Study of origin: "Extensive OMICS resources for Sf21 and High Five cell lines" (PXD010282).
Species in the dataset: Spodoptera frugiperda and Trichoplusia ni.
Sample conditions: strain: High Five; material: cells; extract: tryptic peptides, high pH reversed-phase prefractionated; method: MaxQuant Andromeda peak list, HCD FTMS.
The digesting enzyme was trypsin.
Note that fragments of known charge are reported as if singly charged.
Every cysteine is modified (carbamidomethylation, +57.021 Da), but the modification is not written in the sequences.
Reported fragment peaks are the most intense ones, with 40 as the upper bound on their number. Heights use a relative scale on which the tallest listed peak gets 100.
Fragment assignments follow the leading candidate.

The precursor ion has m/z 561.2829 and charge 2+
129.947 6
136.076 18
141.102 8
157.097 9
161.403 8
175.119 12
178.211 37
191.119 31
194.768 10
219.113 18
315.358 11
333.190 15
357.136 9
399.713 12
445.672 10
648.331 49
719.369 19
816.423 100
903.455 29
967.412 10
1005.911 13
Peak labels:
175.119  y1
191.119  a2
219.113  b2
333.190  y3
399.713  y8-H2O^2+
648.331  y6
719.369  y7
816.423  y8
903.455  y9
Putative peptide: AFSPATVN(+0.98)TGR (confidence 0.98)
Modified residues: deamidation on N8 | Calculated mass: 1120.5513 Da | Mass error: -0.0 ppm | Cleavages seen: 6 of 10 | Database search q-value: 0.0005 | Observed mass: 1120.551 Da | Order not fixed by the main ion series: A1-F2, T6-N8, T9-G10